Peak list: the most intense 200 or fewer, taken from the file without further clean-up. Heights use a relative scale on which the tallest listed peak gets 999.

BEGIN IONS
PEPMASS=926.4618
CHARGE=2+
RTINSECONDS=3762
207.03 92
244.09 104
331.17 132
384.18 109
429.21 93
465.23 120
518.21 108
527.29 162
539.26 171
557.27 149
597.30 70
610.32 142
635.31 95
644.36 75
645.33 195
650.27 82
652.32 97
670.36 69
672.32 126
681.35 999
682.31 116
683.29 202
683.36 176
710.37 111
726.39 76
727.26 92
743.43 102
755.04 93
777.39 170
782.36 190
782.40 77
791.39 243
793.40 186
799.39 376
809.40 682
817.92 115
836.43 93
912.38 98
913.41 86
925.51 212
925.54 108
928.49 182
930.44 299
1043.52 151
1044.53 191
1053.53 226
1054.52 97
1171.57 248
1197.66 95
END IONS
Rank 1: ENISNAAVMIQPSLTTY
Chance of being right: 0.90
Modifications: none; Formula: C80H130N20O28S; Monoisotopic mass: 1850.9084 Da; Intensity explained: 52%; Bond coverage: 6 of 16; Specificity: one end was not made by the enzyme
Fragment assignments:
244.09 b2
384.18 y3
681.35 y6
682.31 b7-H2O
683.29 b7-NH3
782.36 b8-NH3
791.39 y7-H2O
799.39 b8
809.40 y7
913.41 b9-NH3
930.44 b9
1043.52 b10
1044.53 b10 M+1
1053.53 y9
1054.52 y9 M+1
1171.57 b11

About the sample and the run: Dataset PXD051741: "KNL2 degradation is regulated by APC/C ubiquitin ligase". Taxon: Arabidopsis thaliana. Recorded for this sample: extract: IgG bead affinity purification, in-gel tryptic digest. The digest was prepared with trypsin. The measurements were made on maXis.